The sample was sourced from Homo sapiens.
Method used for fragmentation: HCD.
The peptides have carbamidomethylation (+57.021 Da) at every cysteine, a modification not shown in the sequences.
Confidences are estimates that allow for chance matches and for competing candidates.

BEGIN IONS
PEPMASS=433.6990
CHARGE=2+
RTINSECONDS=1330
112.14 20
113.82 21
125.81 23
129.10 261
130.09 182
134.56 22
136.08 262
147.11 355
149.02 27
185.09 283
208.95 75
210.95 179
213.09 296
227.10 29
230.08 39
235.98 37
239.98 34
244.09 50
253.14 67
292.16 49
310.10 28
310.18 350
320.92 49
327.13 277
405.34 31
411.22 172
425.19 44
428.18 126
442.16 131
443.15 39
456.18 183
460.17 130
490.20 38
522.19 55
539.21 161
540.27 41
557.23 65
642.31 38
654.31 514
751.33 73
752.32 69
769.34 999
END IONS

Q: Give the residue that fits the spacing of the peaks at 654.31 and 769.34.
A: The step is 115.03; aspartate (D) has residue mass 115.03 and matches it.

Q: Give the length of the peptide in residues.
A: Its length is 7 residues.

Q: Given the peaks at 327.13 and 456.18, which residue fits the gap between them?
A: The difference is 129.05, which corresponds to glutamate (E), residue mass 129.04.

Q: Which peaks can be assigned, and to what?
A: [(147.11, "y1+"), (310.18, "y2+"), (411.22, "y3+"), (540.27, "y4+"), (654.31, "y5+"), (769.34, "y6+"), (213.09, "b2+"), (327.13, "b3+"), (456.18, "b4+"), (557.23, "b5+"), (129.10, "y1-H2O+"), (130.09, "y1-NH3+"), (292.16, "y2-H2O+"), (751.33, "y6-H2O+"), (752.32, "y6-NH3+"), (310.10, "b3-NH3+"), (539.21, "b5-H2O+"), (185.09, "a2+"), (428.18, "a4+"), (425.19, "precursor-NH3++"), (230.08, "int. DN"), (244.09, "int. NE"), (460.17, "int. DNET"), (136.08, "immonium Y")]

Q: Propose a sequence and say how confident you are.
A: PDNETYK
Assignment confidence: 99%
Next best: none

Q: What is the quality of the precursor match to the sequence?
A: Against the calculated m/z of 433.6982, the error is +1.9 ppm.